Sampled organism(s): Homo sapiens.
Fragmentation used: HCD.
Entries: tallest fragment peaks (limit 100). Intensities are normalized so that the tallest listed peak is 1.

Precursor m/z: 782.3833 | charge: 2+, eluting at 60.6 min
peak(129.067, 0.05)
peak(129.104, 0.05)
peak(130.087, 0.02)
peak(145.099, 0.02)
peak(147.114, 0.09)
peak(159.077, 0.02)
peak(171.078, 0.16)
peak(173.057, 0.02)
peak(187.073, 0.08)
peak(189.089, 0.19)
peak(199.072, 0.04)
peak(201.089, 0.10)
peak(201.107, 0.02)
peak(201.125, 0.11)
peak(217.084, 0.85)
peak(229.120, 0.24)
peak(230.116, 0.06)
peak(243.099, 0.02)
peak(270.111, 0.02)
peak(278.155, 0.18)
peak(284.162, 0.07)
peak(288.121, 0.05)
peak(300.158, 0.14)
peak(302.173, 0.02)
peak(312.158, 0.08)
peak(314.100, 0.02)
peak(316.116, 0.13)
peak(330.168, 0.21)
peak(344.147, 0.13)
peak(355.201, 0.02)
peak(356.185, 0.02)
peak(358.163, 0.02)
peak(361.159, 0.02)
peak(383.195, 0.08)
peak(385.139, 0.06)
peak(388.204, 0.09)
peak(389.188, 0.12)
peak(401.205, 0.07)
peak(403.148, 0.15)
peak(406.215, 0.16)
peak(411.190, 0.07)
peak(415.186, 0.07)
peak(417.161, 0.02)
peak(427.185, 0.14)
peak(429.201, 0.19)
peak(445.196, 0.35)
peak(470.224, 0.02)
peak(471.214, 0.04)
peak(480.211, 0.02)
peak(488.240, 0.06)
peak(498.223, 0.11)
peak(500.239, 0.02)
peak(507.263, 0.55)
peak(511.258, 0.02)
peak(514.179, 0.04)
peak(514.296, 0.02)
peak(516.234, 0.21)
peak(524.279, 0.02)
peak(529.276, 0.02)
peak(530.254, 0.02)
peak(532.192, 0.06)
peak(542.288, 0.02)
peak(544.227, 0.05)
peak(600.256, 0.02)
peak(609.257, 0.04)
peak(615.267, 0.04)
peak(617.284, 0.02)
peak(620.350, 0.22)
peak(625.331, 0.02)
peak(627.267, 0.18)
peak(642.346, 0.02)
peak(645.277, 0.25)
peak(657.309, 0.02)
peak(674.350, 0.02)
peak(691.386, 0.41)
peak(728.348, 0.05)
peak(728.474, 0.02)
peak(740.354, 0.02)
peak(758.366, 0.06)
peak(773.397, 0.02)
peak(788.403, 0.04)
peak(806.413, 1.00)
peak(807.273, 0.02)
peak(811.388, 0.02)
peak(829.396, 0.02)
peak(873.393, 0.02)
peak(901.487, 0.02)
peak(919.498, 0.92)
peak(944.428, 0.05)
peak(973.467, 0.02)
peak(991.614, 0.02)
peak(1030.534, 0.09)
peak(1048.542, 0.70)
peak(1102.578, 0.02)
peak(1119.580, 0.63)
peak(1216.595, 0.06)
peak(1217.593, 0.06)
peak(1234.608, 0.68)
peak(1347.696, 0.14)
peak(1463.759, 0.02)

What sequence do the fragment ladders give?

The precursor m/z of 782.3833 at charge 2+ translates to a neutral mass of 1562.752 Da.

y series (read from the C-terminus; start 19.018, water plus a proton):
y1 147.114: +128.096 = K
y2 278.155: +131.041 = M
y3 406.215: +128.060 = Q
y4 507.263: +101.048 = T
y5 620.350: +113.087 = L/I
y6 691.386: +71.036 = A
y7 806.413: +115.027 = D
y8 919.498: +113.085 = L/I
y9 1048.542: +129.044 = E
y10 1119.580: +71.038 = A
y11 1234.608: +115.028 = D
y12 1347.696: +113.088 = L/I
Remainder from the last y ion to MH+: 216.06 = a gap that fits D + T, or E + S (order open)

b series | from N-terminus | start H+ (1.007):
b2 217.084: +216.077 = a gap that fits D + T, or E + S (order open)
b3 330.168: +113.084 = L/I
b4 445.196: +115.028 = D
b5 516.234: +71.038 = A
b6 645.277: +129.043 = E
b7 758.366: +113.089 = L/I
b8 873.393: +115.027 = D
b9 944.428: +71.035 = A

Partial sequence: [216.077 Da]LDAELDALTQMK. L stands for leucine or isoleucine, which have the same mass.

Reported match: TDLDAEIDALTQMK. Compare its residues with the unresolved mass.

Gap 216.077 -> TD (216.075)
Its calculated mass is 1562.750 Da, and the precursor gives 1562.752.

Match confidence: 0.99
Fragment matches:
y(1)-18 129.10
y(1)-17 130.09
y(1) 147.11
internal DA-28 159.08
internal DA 187.07
a(2) 189.09
b(2)-18 199.07
internal AE 201.09
internal DL-28 201.13
b(2) 217.08
internal DL 229.12
internal TQ 230.12
y(2) 278.16
internal LDA 300.16
a(3) 302.17
b(3)-18 312.16
internal DAE 316.12
b(3) 330.17
internal DLD 344.15
internal EID 358.16
internal TQM 361.16
y(3)-18 388.20
y(3)-17 389.19
internal DALT 401.21
y(3) 406.22
internal DLDA 415.19
b(4)-18 427.19
internal LDAE 429.20
b(4) 445.20
a(5) 488.24
b(5)-18 498.22
y(4) 507.26
b(5) 516.23
a(6) 617.28
y(5) 620.35
b(6)-18 627.27
b(6) 645.28
y(12)^2 674.35
y(6) 691.39
b(7)-18 740.35
b(7) 758.37
y(7)-18 788.40
y(7) 806.41
b(8) 873.39
y(8)-18 901.49
y(8) 919.50
b(9) 944.43
y(9)-18 1030.53
y(9) 1048.54
y(10) 1119.58
y(11)-18 1216.60
y(11)-18 M+1 1217.59
y(11) 1234.61
y(12) 1347.70